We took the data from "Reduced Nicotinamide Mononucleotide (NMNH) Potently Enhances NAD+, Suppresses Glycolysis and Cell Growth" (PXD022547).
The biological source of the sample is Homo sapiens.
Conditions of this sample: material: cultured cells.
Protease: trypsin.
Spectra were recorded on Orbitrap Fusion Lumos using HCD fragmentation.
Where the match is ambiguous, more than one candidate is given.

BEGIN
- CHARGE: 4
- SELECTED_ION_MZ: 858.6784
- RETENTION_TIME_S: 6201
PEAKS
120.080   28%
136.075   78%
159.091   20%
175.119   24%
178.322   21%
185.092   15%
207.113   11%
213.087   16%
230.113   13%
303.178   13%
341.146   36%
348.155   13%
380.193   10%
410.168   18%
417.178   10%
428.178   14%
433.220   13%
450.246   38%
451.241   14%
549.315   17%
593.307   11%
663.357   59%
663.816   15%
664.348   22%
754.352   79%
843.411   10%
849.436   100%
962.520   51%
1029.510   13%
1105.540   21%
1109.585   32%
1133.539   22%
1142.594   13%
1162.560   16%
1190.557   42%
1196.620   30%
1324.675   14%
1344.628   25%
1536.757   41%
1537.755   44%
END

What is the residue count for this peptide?
It has 33 residues.

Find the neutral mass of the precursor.
3430.684 Da, where the mass equals 4 times (m/z − 1.00728).

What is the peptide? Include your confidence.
{"[Acetyl]-AAYSYRPGPGAGPGPAAGAALPDQSFLWNVFQR": "99%"}

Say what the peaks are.
  175.119 y1 +R
  303.178 y2 +Q
  450.246 y3 +F
  549.315 y4 +V
  663.357 y5 +N
  849.436 y6 +W
  962.520 y7 +L
  1109.585 y8 +F
  1196.620 y9 +S
  1324.675 y10 +Q
  1536.757 y12 +PD
  185.092 b2 +[Acetyl]-AA
  348.155 b3 +Y
  754.352 b6 +SYR
  1133.539 b11
  1190.557 b12 +G
  1344.628 b14 +PG
  433.220 y3-NH3
  417.178 b4-H2O
  663.816 b14-H2O++
  1105.540 a11
  1162.560 a12
  213.087 internal PD
  341.146 internal PDQ
  380.193 internal PGPGA
  428.178 internal PDQS
  120.080 imm F
  136.075 imm Y
  159.091 imm W
  1537.755 y12 13C

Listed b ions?
b2, b3, b6, b11, b12 and b14.

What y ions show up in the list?
y1, y2, y3, y4, y5, y6, y7, y8, y9, y10 and y12.

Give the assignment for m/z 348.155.
m/z 348.155 = b3; the first 3 residues (AAY), charge 1+.